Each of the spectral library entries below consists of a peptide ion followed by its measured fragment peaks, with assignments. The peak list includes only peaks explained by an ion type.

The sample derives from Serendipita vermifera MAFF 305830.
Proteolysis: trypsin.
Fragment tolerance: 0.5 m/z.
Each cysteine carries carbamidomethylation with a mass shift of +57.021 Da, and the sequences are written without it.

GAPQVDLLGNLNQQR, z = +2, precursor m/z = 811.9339
> 303.1(6) "y(2)"
> 431.2(3) "y(3)"
> 545.4(32) "y(4)"
> 641.4(3) "y(5)-NH3"
> 658.3(15) "y(5)"
> 659.5(5) "y(5) isotope"
> 663.5(4) "b(7)-H2O"
> 664.5(8) "b(7)-NH3"
> 681.4(7) "b(7)"
> 748.1(100) "y(13)^2"
> 772.5(27) "y(6)"
> 773.5(4) "y(6) isotope"
> 776.3(7) "b(8)-H2O"
> 777.5(7) "b(8)-NH3"
> 794.5(57) "b(8)"
> 795.5(15) "b(8) isotope"
> 802.8(9) "prec-H2O^2"
> 829.4(51) "y(7)"
> 830.6(11) "y(7) isotope"
> 833.3(3) "b(9)-H2O"
> 851.6(7) "b(9)"
> 852.6(4) "b(9) isotope"
> 942.6(14) "y(8)"
> 943.6(4) "y(8) isotope"
> 1055.5(13) "y(9)"
> 1056.5(5) "y(9) isotope"
> 1061.4(14) "b(11)-NH3"
> 1078.5(12) "b(11)"
> 1079.6(4) "b(11) isotope"
> 1170.4(10) "y(10)"
> 1175.6(4) "b(12)-NH3"
> 1192.6(6) "b(12)"
> 1269.6(4) "y(11)"
> 1303.7(4) "b(13)-NH3"
> 1304.7(3) "b(13)-NH3 isotope"
> 1320.6(3) "b(13)"
> 1448.8(7) "b(14)"
Reliability: confident

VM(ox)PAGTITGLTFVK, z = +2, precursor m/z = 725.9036
> 247.0(7) "b(2)"
> 494.4(7) "y(4)"
> 594.2(10) "y(12)-H2O^2"
> 603.1(95) "y(12)^2"
> 664.5(5) "y(6)"
> 668.4(3) "b(7)-H2O"
> 787.4(7) "b(8)"
> 1040.6(3) "b(11)-H2O"
> 1186.7(6) "y(12)-H2O"
> 1204.7(100) "y(12)"
Reliability: confident